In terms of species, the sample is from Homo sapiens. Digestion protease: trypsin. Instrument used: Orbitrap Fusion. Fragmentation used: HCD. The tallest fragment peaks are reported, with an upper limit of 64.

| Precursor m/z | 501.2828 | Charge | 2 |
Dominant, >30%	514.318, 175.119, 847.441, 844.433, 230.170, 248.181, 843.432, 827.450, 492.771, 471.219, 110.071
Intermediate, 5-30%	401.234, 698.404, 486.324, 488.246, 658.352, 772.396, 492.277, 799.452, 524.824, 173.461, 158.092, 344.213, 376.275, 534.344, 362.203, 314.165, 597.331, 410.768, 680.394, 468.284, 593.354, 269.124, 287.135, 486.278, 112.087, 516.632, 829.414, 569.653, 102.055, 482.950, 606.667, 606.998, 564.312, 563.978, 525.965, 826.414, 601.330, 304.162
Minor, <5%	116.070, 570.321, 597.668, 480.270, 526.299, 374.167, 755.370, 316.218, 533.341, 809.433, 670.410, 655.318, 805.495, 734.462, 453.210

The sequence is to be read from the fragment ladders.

The neutral mass calculated from the precursor m/z 501.2828 and charge 2+ is 1000.551 Da.

The y series is read from the C-terminus and starts from water plus a proton (19.018):
y1 175.119: +156.101 = R
y2 304.162: +129.043 = E
y4 488.246: +184.084 = maybe P + S; order not shown
y5 601.330: +113.084 = L/I
y6 658.352: +57.022 = G
From the last y ion to the intact peptide (MH+): 343.21 = N with the terminal +229.16

b series from the N-terminal end, starting value H+ (1.007):
b1 344.213: +343.206 = N with the terminal +229.16
b2 401.234: +57.021 = G
b3 514.318: +113.084 = L/I
b5 698.404: +184.086 = maybe P + S; order not shown
b6 827.450: +129.046 = E
Taking water and the last b ion from MH+ leaves 156.10 = R

The steps fix (+229.16)-NGL[184.086]ER, where a mass stands for residues that they leave open. L = Leu or Ile.

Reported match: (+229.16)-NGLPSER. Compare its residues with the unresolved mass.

- PS: calculated 184.085, observed 184.086
Whole peptide: calculated 1000.550 Da, measured 1000.551.

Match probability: 0.98
Annotation:
b3	514.318
y1	175.119
cleaved tag	230.170
b6	827.450
p-NH3++	492.771
y4-NH3	471.219
b2	401.234
b5	698.404
a3	486.324
y4	488.246
y6	658.352
p-H2O++	492.277
a6	799.452
y1-NH3	158.092
b1	344.213
b5-H2O	680.394
y2-NH3	287.135
R-NH3 immonium	112.087
E immonium	102.055
y5	601.330
y2	304.162
y3-NH3	374.167
a1	316.218
b6-H2O	809.433
a5	670.410